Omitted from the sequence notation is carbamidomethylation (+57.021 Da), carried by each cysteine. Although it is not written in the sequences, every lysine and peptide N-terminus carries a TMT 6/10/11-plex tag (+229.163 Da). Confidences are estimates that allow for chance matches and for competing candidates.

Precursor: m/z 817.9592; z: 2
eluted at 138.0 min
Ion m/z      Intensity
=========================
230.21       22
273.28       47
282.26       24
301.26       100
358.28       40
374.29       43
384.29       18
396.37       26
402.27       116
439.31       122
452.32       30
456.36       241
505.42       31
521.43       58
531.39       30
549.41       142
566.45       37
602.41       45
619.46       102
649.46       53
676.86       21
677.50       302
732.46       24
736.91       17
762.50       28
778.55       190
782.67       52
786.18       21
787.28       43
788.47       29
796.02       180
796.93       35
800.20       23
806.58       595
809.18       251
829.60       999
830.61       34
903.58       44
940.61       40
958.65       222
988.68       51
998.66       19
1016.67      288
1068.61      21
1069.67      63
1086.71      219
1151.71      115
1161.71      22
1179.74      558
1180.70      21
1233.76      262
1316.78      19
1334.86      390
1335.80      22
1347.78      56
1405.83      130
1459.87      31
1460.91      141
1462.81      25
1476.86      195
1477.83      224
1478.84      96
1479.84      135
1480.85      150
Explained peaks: 456.36 -> y4, 619.46 -> y5, 732.46 -> y6, 829.60 -> y7, 958.65 -> y8, 1086.71 -> y9, 1233.76 -> y10, 1334.86 -> y11, 301.26 -> b1, 402.27 -> b2, 549.41 -> b3, 677.50 -> b4, 806.58 -> b5, 903.58 -> b6, 1016.67 -> b7, 1179.74 -> b8, 1347.78 -> b10, 1460.91 -> b11, 439.31 -> y4-NH3, 602.41 -> y5-NH3, 940.61 -> y8-H2O, 1068.61 -> y9-H2O, 1069.67 -> y9-NH3, 1316.78 -> y11-H2O, 384.29 -> b2-H2O, 531.39 -> b3-H2O, 998.66 -> b7-H2O, 1161.71 -> b8-H2O, 273.28 -> a1, 374.29 -> a2, 521.43 -> a3, 649.46 -> a4, 778.55 -> a5, 988.68 -> a7, 1151.71 -> a8, 809.18 -> parent-H2O++, 830.61 -> y7 iso1, 1180.70 -> b8 iso1, 1335.80 -> y11 iso1
Top candidate: ATFQEPLYPALR, probability 99%
Modifications: only the fixed ones
Calculated monoisotopic mass: 1633.9031 Da
Matched intensity: 79%
Taxon: Homo sapiens
Stretches of unproven order: P9-A10

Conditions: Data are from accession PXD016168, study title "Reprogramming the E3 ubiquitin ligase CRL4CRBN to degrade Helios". Origin (species): Homo sapiens. Sample details: run type: fraction series; strain: Jurkat; material: cells; health: T-cell acute lymphoblastic leukemia cell line; time: 4 hours; tmt channels: vehicle (DMSO) x3, ALV1 1 µM, ALV2 1 µM; fraction: 19. Peptides were generated by digestion with trypsin. Acquired on Orbitrap Fusion Lumos with CID. MS2 resolution: low (0.5 m/z tolerance).